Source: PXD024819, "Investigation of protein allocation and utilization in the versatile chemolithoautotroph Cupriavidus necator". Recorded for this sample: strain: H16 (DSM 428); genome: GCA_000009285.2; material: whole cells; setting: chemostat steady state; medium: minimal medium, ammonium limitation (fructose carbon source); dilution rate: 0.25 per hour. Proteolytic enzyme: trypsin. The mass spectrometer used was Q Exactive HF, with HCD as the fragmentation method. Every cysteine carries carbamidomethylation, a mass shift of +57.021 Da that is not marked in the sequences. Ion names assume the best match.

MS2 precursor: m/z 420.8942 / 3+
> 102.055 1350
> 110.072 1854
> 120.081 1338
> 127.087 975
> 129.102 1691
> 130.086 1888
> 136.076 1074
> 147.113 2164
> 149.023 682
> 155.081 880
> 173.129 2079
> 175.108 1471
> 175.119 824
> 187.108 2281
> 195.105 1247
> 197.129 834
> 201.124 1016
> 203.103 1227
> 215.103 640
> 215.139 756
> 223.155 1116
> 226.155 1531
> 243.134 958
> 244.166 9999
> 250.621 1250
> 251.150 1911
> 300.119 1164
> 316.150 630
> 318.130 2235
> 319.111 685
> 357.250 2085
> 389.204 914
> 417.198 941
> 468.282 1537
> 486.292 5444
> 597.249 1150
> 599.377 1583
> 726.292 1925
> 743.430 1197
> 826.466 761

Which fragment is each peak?
147.113: y1
244.166: y2
357.250: y3
486.292: y4
599.377: y5
743.430: y7
203.103: b2
318.130: b3
417.198: b4
129.102: y1-H2O
130.086: y1-NH3
226.155: y2-H2O
468.282: y4-H2O
826.466: y8-H2O
300.119: b3-H2O
175.108: a2
389.204: a4
173.129: int VT-CO
187.108: int DV-CO
201.124: int VT
215.103: int DV
215.139: int IE-CO
243.134: int IE
316.150: int TDV
102.055: E immonium

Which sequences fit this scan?
1. TTDVTGSIELPK: near certain, 99%